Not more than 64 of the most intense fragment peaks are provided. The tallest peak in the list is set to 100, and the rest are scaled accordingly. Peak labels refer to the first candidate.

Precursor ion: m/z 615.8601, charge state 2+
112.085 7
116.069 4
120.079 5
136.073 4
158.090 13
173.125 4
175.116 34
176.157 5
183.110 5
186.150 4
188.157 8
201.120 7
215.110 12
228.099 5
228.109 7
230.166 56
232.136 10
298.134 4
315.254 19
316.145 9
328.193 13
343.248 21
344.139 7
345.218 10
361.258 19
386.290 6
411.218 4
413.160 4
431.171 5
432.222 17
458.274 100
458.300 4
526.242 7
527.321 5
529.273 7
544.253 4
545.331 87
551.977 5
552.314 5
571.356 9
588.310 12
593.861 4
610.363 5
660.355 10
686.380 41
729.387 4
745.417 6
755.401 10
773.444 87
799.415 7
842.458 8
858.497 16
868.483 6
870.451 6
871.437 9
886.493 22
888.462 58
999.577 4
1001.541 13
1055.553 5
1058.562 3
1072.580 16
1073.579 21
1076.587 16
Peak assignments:
175.116 y1 +R
232.136 y2 +G
345.218 y3 +I
458.300 y4 +I
545.331 y5 +S
660.355 y6 +D
773.444 y7 +L
888.462 y8 +N[Deamidated]
343.248 b1 +[TMT6plex]-L
458.274 b2 +N[Deamidated]
571.356 b3 +L
686.380 b4 +D
886.493 b6 +SI
999.577 b7 +I
158.090 y1-NH3
215.110 y2-NH3
328.193 y3-NH3
527.321 y5-H2O
870.451 y8-H2O
871.437 y8-NH3
755.401 b5-H2O
868.483 b6-H2O
315.254 a1
858.497 a6
173.125 int. SI-CO
183.110 int. SI-H2O
201.120 int. SI
298.134 int. LDS-H2O
316.145 int. LDS
344.139 int. N[Deamidated]LD
431.171 int. N[Deamidated]LDS
112.085 immonium R-NH3
230.166 cleaved tag
Shortlist: {"[TMT6plex]-LN[Deamidated]LDSIIGR": 0.99}
Mods: a TMT 6/10/11-plex tag on the N-terminus and deamidation on N2 | Formula: C51[13C]4H96N13[15N]O17 | Monoisotopic mass: 1229.7182 Da | Mass error: -10.2 ppm | Matched intensity: 75% | Bond coverage: 8 of 8 | Organism: Mus musculus | Order not fixed by the main ion series: none

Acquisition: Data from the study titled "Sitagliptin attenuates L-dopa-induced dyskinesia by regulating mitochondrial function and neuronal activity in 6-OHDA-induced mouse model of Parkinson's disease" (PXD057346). organism=Mus musculus. Experimental condition: run type: fraction series; material: striatum; mixed conditions: vehicle + L-dopa and sitagliptin + L-dopa; fraction: fraction 05. Proteins were cut into peptides with trypsin. The mass spectrometer used was Orbitrap Exploris 240, with HCD as the fragmentation method.